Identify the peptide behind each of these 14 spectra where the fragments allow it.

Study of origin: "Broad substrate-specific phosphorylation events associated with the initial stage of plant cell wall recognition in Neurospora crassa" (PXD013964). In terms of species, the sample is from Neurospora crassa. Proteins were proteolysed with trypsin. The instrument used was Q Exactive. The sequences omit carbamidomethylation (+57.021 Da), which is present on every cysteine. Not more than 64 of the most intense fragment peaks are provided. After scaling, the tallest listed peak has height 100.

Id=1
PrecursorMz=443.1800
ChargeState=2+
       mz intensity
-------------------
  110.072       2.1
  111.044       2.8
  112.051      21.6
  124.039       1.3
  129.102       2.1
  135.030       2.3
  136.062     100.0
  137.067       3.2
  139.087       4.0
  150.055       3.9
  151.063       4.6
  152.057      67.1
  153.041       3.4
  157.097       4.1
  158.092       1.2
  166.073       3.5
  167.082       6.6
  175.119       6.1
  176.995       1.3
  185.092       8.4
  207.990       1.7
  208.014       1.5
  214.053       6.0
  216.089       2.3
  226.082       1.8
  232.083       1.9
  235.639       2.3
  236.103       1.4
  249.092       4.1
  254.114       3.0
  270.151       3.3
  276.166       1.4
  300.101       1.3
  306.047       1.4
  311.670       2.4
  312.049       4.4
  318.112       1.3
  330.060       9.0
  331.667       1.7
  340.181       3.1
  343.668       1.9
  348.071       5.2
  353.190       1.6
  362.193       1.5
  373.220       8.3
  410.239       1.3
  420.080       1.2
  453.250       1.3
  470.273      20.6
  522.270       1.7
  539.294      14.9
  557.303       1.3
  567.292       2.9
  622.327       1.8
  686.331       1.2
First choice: TM[+15.9949]S[+79.9663]PPTR [secure]
Peak labels: 470.273 y4; 539.294 y5-H3PO4; 185.092 b2-CH4SO; 373.220 y3; 175.119 y1; 249.092 b2; 270.151 y5-H3PO4++; 235.639 y4++; 343.668 y6-H3PO4++; 276.166 y2; 453.250 y4-NH3; 318.112 b3-H3PO4; 686.331 y6-H3PO4; 158.092 y1-NH3

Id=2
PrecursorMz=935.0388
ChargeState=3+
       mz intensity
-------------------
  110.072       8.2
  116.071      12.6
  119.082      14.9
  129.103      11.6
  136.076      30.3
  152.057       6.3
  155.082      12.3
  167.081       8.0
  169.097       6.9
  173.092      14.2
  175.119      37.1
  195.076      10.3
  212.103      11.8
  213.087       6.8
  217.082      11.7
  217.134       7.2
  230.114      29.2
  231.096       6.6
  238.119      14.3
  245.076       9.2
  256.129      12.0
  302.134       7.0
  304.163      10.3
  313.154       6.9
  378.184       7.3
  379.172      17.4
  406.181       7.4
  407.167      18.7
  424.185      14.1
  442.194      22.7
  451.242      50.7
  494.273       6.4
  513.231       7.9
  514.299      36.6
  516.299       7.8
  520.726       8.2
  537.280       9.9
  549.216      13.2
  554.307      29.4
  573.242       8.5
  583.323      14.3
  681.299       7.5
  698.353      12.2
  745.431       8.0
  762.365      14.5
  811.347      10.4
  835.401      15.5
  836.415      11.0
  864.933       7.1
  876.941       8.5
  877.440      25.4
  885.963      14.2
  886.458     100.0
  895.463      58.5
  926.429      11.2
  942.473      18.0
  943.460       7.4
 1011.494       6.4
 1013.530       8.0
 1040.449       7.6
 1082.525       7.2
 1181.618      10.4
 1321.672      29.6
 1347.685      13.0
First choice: TQTEATSDSYPGTADAS[+79.9663]PFDS[+79.9663]PLER [probable]
Peak labels: 175.119 y1; 514.299 y4; 136.076 imm. Y; 230.114 b2; 442.194 b4-H2O; 942.473 y8-H3PO4; 238.119 internal-PGT-H2O; 583.323 y5-H3PO4; 698.353 y6-H3PO4; 256.129 internal-PGT; 212.103 b2-H2O; 811.347 y15-H3PO4++; 304.163 y2; 520.726 y8++; 513.231 b5-H2O; 1040.449 y8; 681.299 y5; 302.134 internal-TEA; 313.154 b3-H2O; 213.087 b2-NH3

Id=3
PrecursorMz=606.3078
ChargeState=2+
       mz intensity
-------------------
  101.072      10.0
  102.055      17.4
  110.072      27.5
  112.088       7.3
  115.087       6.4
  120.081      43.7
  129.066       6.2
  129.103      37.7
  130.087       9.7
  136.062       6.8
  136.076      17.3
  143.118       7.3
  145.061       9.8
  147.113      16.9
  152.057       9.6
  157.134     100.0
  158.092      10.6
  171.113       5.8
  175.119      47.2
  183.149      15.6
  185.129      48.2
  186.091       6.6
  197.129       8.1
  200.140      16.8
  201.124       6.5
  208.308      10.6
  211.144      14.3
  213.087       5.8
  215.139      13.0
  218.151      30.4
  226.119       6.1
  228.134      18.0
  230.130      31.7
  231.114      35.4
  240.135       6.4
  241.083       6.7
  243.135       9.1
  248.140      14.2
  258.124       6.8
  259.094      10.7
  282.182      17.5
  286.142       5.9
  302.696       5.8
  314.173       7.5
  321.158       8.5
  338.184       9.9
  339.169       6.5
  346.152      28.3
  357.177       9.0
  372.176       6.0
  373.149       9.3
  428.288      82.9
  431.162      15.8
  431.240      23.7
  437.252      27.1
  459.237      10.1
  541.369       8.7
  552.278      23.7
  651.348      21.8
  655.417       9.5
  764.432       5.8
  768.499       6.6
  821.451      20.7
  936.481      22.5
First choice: KM[+15.9949]DLT[+79.9663]PVIAK [probable]
Peak labels: 129.103 y1-H2O; 218.151 y2; 936.481 y8; 821.451 y7; 147.113 y1; 200.140 y2-H2O; 248.140 a2; 130.087 y1-NH3; 373.149 b3-H2O; 258.124 b2-H2O; 201.124 y2-NH3

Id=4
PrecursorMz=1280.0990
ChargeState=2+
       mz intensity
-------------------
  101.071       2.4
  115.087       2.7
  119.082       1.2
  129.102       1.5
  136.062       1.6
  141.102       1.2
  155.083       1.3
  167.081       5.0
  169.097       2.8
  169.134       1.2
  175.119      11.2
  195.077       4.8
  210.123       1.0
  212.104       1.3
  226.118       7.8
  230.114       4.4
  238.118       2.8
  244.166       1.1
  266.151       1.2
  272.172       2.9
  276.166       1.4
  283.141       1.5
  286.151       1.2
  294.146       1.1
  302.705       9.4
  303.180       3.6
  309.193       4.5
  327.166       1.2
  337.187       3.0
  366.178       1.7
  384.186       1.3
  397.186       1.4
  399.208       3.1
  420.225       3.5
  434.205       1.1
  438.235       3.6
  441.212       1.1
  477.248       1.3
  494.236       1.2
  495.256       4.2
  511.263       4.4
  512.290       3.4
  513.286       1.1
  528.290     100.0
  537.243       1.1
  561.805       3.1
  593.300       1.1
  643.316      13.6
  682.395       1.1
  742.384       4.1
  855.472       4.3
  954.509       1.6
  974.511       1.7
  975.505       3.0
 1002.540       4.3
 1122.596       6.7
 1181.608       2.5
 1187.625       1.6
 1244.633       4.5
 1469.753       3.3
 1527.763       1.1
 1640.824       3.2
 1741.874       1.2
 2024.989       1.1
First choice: AS[+79.9663]PVTGPQTGGGPQGGQFLVDPQQR [favoured] / ASPVT[+79.9663]GPQTGGGPQGGQFLVDPQQR [outside chance]
Peak labels, assuming the first: 528.290 y4; 643.316 y5; 175.119 y1; 226.118 internal-PQ; 1244.633 y11; 511.263 y4-NH3; 230.114 internal-QT; 1002.540 y8; 855.472 y7; 495.256 b6-H3PO4; 742.384 y6; 438.235 b5-H3PO4; 303.180 y2; 1469.753 y13; 1640.824 y16; 337.187 b4-H3PO4; 238.118 b3-H3PO4; 101.071 imm. Q; 1187.625 y10; 283.141 internal-GPQ; 384.186 internal-TGPQ; 155.083 internal-GP; 212.104 internal-GGP; 286.151 y2-NH3; 1741.874 y17; 327.166 internal-PQT; 441.212 internal-PQTGG

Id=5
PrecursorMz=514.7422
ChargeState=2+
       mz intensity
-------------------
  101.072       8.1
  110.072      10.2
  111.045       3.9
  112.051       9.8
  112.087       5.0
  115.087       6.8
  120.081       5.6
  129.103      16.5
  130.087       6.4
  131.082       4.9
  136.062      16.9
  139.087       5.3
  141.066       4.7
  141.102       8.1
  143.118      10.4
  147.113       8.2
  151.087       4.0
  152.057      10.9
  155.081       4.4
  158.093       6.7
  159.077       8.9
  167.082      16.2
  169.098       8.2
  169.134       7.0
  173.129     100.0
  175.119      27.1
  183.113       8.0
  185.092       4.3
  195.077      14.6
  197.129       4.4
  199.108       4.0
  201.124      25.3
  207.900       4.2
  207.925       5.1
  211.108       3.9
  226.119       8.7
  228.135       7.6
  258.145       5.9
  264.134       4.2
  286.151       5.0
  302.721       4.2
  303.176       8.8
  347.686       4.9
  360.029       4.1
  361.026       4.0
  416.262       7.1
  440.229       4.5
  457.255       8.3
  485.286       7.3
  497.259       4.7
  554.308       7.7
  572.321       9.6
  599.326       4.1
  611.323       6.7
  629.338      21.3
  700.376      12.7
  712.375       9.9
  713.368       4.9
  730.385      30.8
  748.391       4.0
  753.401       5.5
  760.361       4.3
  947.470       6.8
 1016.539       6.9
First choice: SLTGSS[+79.9663]LQR [favoured] / SLTGS[+79.9663]SLQR [outside chance]
Peak labels, assuming the first: 173.129 a2; 730.385 y7-H3PO4; 175.119 y1; 201.124 b2; 629.338 y6-H3PO4; 572.321 y5-H3PO4; 159.077 internal-TG; 303.176 y2; 101.072 imm. Q; 183.113 b2-H2O; 485.286 y4-H3PO4; 416.262 y3; 158.093 y1-NH3; 286.151 y2-NH3; 112.087 imm. R-NH3; 131.082 internal-TG-CO; 141.066 internal-TG-H2O

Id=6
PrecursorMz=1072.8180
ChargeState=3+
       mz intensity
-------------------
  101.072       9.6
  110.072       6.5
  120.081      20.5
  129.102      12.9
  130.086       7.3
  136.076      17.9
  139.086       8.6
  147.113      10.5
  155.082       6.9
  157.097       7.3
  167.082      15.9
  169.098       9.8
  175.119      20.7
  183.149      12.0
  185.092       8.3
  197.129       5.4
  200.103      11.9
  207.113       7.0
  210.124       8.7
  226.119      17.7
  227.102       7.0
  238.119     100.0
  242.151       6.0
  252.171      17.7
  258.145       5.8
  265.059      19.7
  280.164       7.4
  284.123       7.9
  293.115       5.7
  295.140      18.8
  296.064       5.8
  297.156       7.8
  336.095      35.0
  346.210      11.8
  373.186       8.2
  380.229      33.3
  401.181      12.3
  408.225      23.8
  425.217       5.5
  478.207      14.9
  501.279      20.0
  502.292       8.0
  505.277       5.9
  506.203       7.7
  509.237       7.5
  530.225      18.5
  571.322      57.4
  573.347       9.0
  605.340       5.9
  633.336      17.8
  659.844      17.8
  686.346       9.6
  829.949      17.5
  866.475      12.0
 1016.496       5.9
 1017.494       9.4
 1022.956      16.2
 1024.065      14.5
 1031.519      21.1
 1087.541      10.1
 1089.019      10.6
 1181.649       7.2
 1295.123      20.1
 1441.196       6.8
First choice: S[+79.9663]PAYEPSLDDGSGSDVQLPAGLEYDELRR [probable]
Peak labels: 238.119 b3-H3PO4; 336.095 b3; 1031.519 y19++; 175.119 y1; 1295.123 y24++; 265.059 b2; 530.225 b5-H3PO4; 136.076 imm. Y; 659.844 y11++; 226.119 internal-PAG; 829.949 y14++; 167.082 b2-H3PO4; 401.181 b4-H3PO4; 1089.019 y20++; 101.072 imm. Q; 573.347 y4; 1441.196 y26++; 242.151 internal-AGL

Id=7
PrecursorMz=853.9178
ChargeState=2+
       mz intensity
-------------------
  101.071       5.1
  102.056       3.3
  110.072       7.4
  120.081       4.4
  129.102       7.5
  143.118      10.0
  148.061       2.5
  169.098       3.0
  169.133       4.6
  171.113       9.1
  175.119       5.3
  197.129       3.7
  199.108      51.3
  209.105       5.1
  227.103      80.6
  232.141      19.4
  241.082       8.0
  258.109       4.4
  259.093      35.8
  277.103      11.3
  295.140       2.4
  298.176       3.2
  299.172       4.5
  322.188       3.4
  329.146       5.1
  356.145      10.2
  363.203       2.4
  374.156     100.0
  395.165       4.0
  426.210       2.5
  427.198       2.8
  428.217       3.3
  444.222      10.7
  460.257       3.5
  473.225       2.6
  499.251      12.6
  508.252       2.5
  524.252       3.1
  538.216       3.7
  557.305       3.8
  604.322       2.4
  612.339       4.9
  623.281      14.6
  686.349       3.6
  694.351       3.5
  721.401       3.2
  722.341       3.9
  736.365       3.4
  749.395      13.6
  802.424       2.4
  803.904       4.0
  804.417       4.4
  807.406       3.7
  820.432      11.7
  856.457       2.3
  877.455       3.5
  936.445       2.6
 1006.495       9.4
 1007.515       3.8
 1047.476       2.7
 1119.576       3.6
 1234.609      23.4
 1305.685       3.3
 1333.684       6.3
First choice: AVQEAIHAGEIDVPEE [secure]
Peak labels: 374.156 y3; 227.103 internal-PE; 199.108 internal-PE-CO; 259.093 y2-H2O; 1234.609 b12; 749.395 b7; 499.251 b5; 820.432 b8; 277.103 y2; 356.145 y3-H2O; 143.118 a2; 1006.495 b10; 171.113 b2; 110.072 imm. H; 1333.684 b13; 101.071 imm. Q; 209.105 internal-HA; 329.146 internal-QEA; 612.339 b6; 169.133 internal-VP-CO; 299.172 b3; 258.109 internal-QE; 395.165 internal-HAGE; 197.129 internal-VP; 1119.576 b11; 877.455 b9; 322.188 internal-AIH; 102.056 imm. E; 428.217 b4; 1305.685 a13; 721.401 a7; 473.225 y4; 148.061 y1; 802.424 b8-H2O

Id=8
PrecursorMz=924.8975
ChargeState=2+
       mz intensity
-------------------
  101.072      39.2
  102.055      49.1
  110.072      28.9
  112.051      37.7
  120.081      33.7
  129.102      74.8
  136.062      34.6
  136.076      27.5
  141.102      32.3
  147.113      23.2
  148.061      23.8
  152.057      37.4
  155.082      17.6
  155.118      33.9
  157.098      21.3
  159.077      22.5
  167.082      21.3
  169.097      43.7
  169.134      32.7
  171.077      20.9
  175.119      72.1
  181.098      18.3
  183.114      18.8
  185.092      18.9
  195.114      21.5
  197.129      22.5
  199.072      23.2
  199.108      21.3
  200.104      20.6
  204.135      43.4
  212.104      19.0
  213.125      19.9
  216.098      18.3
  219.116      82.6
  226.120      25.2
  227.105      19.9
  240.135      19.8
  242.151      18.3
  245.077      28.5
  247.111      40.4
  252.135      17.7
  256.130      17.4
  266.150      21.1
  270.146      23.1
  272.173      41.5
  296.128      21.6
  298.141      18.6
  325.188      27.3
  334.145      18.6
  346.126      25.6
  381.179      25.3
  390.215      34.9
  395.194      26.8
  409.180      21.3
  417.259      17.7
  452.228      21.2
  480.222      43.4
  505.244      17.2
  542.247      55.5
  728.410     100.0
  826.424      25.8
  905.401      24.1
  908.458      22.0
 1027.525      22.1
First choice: M[+15.9949]VSTGTMTES[+79.9663]PPPVYR [favoured] / M[+15.9949]VSTGTMT[+79.9663]ESPPPVYR [outside chance]
Peak labels, assuming the first: 728.410 y6; 219.116 a2; 175.119 y1; 102.055 imm. E; 247.111 b2; 136.076 imm. Y; 270.146 b3-CH4SO; 1027.525 y9-H3PO4; 183.114 b2-CH4SO; 334.145 b3

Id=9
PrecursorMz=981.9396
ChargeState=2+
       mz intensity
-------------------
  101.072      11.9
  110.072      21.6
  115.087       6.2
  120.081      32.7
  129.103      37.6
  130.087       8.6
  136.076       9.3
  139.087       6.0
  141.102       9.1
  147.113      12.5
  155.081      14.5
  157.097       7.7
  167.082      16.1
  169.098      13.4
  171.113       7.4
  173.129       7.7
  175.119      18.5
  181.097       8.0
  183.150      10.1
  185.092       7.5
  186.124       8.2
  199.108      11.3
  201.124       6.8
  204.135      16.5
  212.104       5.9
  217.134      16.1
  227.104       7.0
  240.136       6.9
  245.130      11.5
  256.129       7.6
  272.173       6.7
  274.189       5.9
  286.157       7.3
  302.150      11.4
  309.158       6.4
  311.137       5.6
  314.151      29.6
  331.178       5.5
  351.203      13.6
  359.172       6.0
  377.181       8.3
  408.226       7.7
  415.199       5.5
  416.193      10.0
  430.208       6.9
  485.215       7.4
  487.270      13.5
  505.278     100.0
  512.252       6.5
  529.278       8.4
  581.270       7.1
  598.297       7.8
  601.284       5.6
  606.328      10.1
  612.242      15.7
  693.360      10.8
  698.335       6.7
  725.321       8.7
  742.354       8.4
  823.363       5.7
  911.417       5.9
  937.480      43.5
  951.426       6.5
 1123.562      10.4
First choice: SGS[+79.9663]PFGNLWPFSTPGFGK [probable] / S[+79.9663]GSPFGNLWPFSTPGFGK [outside chance]
Peak labels, assuming the first: 505.278 y5; 937.480 y9; 129.103 y1-H2O; 120.081 imm. F; 204.135 y2; 351.203 y3; 147.113 y1; 302.150 internal-PFG; 693.360 y7; 1123.562 y10; 606.328 y6; 416.193 internal-PFGN; 130.087 y1-NH3; 529.278 internal-PFGNL; 742.354 b8-H3PO4; 186.124 y2-H2O; 408.226 y4; 256.129 internal-TPG; 359.172 internal-PGFG; 311.137 b4-H3PO4

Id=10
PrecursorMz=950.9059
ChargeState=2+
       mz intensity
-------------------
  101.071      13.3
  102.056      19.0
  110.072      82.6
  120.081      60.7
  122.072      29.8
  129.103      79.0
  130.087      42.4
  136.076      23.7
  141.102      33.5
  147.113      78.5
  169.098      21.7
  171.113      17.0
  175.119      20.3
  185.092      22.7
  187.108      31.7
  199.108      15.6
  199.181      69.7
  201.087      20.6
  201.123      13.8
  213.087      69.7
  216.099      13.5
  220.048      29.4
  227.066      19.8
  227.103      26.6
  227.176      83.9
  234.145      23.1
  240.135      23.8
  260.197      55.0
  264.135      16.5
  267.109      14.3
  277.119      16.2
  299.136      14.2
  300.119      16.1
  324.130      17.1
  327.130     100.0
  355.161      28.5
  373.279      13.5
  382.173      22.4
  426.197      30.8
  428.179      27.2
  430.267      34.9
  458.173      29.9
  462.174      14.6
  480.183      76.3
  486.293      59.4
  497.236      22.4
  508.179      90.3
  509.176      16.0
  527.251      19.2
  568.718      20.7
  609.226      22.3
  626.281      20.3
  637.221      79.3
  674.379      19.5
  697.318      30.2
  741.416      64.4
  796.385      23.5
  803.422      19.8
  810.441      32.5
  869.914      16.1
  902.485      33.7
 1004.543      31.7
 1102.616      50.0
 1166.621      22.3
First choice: [+42.0106]-S[+79.9663]SDGHEPTAM[+15.9949]TFELLK [favoured] / [+42.0106]-SS[+79.9663]DGHEPTAM[+15.9949]TFELLK [outside chance]
Peak labels, assuming the first: 508.179 b5-H3PO4; 110.072 imm. H; 637.221 b6-H3PO4; 129.103 y1-H2O; 147.113 y1; 120.081 imm. F; 260.197 y2; 1102.616 y10-CH4SO; 130.087 y1-NH3; 1166.621 y10; 102.056 imm. E; 324.130 internal-GHE; 373.279 y3

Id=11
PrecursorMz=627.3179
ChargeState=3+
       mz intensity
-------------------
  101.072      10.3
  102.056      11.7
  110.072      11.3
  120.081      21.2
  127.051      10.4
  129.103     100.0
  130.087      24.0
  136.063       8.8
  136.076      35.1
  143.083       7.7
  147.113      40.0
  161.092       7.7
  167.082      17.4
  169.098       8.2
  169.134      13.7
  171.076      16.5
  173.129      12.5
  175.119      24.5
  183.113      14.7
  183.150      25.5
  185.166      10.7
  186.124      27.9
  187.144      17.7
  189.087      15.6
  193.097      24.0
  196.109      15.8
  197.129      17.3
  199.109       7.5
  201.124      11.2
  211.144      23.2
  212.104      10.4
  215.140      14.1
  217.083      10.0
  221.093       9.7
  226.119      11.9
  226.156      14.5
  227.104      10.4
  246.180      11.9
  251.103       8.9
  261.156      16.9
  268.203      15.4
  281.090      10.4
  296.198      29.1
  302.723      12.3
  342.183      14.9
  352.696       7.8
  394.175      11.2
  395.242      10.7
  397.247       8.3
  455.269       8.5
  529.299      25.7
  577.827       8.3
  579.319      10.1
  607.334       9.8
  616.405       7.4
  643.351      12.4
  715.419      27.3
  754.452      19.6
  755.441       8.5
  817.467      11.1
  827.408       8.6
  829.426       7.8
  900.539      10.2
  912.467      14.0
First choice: TSPNQAS[+79.9663]TIGKPLMINK [outside chance] / TS[+79.9663]PNQASTIGKPLMINK [outside chance] / TSPNQAST[+79.9663]IGKPLMINK [outside chance]
Peak labels, assuming the first: 129.103 y1-H2O; 147.113 y1; 715.419 y6; 130.087 y1-NH3; 261.156 y2; 171.076 b2-H2O; 189.087 b2; 101.072 imm. Q; 900.539 y8; 161.092 a2

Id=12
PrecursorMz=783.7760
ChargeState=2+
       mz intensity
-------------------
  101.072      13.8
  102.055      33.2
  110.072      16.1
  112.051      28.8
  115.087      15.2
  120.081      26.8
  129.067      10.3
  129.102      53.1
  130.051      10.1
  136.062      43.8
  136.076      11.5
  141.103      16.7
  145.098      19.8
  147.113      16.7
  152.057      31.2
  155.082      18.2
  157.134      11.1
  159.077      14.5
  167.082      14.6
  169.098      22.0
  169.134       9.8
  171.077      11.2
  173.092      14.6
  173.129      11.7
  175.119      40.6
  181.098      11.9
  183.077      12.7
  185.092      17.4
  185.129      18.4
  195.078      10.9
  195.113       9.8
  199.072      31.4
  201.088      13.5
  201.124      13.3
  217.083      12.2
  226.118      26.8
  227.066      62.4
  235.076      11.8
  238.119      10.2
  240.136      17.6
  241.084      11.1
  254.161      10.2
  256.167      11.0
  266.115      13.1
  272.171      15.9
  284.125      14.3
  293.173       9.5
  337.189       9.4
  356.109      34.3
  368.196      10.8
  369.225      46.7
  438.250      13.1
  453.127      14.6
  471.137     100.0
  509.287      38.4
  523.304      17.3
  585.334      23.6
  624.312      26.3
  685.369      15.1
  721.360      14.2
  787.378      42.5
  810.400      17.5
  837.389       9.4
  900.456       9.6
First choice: [+42.0106]-S[+79.9663]DEDIYDAS[+79.9663]PPR [secure]
Peak labels: 471.137 b4-H3PO4; 227.066 b2-H3PO4; 369.225 y3; 787.378 y7-H3PO4; 175.119 y1; 509.287 y5-H3PO4; 356.109 b3-H3PO4; 102.055 imm. E; 624.312 y6-H3PO4; 272.171 y2; 438.250 y4-H3PO4; 136.076 imm. Y; 254.161 y2-H2O; 900.456 y8-H3PO4

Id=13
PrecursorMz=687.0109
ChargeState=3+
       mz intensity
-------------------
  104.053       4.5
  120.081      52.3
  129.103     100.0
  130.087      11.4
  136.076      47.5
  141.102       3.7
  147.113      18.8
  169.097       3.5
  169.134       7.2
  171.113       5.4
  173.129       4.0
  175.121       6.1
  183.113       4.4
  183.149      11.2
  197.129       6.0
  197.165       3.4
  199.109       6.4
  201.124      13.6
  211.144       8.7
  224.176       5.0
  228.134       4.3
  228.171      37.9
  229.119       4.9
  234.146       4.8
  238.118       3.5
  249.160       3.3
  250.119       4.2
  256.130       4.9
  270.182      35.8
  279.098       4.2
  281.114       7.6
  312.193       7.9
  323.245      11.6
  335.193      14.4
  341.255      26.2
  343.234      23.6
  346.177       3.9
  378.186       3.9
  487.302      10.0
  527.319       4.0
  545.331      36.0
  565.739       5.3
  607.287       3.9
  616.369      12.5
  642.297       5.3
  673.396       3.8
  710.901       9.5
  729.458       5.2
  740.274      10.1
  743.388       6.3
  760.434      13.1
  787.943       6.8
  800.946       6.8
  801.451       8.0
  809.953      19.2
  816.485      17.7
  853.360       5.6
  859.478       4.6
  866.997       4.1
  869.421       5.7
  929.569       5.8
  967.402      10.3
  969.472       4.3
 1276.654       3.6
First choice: NRSS[+79.9663]TNLNYLSLAPLTSK [uncertain] / NRS[+79.9663]STNLNYLSLAPLTSK [outside chance] / NRSST[+79.9663]NLNYLSLAPLTSK [outside chance]
Peak labels, assuming the first: 129.103 y1-H2O; 136.076 imm. Y; 545.331 y5; 147.113 y1; 816.485 y8; 335.193 y3; 616.369 y6; 130.087 y1-NH3; 967.402 b8; 740.274 b6; 312.193 internal-PLT; 929.569 y9; 869.421 b8-H3PO4; 853.360 b7; 565.739 b9++; 642.297 b6-H3PO4; 729.458 y7; 234.146 y2; 527.319 y5-H2O

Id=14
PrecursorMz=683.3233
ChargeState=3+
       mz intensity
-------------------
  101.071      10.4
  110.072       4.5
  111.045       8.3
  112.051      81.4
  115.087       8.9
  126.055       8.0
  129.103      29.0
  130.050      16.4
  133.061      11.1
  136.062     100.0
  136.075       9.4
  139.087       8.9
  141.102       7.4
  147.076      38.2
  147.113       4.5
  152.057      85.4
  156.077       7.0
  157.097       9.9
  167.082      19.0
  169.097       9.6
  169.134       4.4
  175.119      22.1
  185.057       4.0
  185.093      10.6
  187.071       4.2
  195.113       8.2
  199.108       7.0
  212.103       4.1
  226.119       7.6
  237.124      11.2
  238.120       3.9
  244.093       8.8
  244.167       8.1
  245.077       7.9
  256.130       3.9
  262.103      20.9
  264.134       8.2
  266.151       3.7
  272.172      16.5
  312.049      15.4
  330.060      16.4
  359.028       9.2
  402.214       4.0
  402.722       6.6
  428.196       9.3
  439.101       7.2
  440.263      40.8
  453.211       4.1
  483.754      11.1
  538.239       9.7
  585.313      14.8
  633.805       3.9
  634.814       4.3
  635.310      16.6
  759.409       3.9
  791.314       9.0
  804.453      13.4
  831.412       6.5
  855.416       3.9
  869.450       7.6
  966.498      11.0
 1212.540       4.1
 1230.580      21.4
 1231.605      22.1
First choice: DRSS[+79.9663]PPAPPPPPSAGSTPPR [favoured] / DRS[+79.9663]SPPAPPPPPSAGSTPPR [outside chance]
Peak labels, assuming the first: 175.119 y1; 272.172 y2; 483.754 y10++; 966.498 y10; 791.314 b7; 869.450 y9